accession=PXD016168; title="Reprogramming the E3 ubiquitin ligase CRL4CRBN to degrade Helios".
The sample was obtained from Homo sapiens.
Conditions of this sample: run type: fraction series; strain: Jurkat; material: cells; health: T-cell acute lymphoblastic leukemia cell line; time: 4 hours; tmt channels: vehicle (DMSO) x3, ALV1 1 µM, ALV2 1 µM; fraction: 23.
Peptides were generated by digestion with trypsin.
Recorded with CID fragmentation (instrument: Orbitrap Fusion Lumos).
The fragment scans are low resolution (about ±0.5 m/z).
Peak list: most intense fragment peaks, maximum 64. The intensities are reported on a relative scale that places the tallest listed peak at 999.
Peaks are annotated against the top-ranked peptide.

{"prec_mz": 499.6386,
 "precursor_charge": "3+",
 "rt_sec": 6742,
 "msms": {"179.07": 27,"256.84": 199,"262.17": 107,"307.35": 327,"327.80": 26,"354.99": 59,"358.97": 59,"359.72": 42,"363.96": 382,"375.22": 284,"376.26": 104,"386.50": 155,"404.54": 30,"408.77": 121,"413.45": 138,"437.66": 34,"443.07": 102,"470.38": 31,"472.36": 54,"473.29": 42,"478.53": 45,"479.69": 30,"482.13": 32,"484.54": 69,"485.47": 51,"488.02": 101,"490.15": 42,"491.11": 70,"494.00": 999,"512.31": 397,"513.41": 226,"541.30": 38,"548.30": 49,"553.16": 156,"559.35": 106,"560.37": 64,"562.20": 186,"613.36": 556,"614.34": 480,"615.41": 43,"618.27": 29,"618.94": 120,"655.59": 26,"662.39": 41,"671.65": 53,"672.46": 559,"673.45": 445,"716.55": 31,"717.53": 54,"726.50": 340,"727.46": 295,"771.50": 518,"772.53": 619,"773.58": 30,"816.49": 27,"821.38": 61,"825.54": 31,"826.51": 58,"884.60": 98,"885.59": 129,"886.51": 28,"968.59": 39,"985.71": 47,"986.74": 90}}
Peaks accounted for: 256.84 y4²⁺, 262.17 y2, 307.35 y5²⁺, 363.96 y6²⁺, 375.22 y3, 376.26 y3 13C, 386.50 b5²⁺, 413.45 y7²⁺, 443.07 b6²⁺, 472.36 b2, 512.31 y4, 541.30 b3-H2O, 559.35 b3, 562.20 b8²⁺, 613.36 y5, 672.46 b4, 726.50 y6, 771.50 b5, 825.54 y7, 884.60 b6, 985.71 b7
Best match: (tmt)-LESLVLTHLSR
Conf.: confident
PTMs: a TMT 6/10/11-plex tag on the N-terminus
Precursor error: +1.0 ppm
Share of listed intensity explained: 48%
Bond coverage: 8 of 10
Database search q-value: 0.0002
Neutral mass: 1495.894 Da